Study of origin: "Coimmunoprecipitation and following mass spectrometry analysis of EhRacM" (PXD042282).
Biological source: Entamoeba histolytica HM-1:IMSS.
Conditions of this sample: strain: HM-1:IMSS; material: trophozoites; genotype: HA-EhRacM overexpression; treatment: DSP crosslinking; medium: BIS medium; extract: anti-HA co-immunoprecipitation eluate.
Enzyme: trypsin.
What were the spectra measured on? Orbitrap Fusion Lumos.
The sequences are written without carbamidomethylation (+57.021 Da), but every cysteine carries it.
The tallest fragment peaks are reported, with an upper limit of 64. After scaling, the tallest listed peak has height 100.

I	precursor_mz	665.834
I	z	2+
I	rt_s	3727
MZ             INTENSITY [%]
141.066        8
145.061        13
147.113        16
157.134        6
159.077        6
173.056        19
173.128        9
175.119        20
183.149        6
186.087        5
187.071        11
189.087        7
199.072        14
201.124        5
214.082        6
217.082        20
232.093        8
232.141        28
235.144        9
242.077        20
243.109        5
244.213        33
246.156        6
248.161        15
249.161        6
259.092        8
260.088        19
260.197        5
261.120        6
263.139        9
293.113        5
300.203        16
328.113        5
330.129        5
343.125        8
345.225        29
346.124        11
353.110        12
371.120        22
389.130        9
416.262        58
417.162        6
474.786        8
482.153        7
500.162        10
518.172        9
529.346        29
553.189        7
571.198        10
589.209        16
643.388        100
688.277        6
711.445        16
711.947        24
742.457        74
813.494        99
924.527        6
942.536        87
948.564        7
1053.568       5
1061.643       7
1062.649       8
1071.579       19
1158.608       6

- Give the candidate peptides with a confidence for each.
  {"N[Deamidated]GSEEAVNIALGR": "99%"}

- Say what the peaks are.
  145.061 → a2
173.056 → b2
175.119 → y1
189.087 → SE-CO internal
199.072 → SE-H2O internal
217.082 → SE internal
232.093 → a3
232.141 → y2
242.077 → b3-H2O
259.092 → EE internal
260.088 → b3
328.113 → SEE-H2O internal
330.129 → EEA internal
345.225 → y3
346.124 → SEE internal
371.120 → b4-H2O
389.130 → b4
416.262 → y4
417.162 → SEEA internal
500.162 → b5-H2O
518.172 → b5
529.346 → y5
571.198 → b6-H2O
589.209 → b6
643.388 → y6
688.277 → b7
742.457 → y7
813.494 → y8
924.527 → y9-H2O
942.536 → y9
1053.568 → y10-H2O
1071.579 → y10
1158.608 → y11

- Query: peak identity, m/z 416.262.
  The peak at m/z 416.262 comes from y4, that is, the last 4 residues (ALGR), charge 1+.

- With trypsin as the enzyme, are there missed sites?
  Missed sites: 0.

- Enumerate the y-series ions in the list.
  y1, y2, y3, y4, y5, y6, y7, y8, y9, y10 and y11.

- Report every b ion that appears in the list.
  b2, b3, b4, b5, b6 and b7.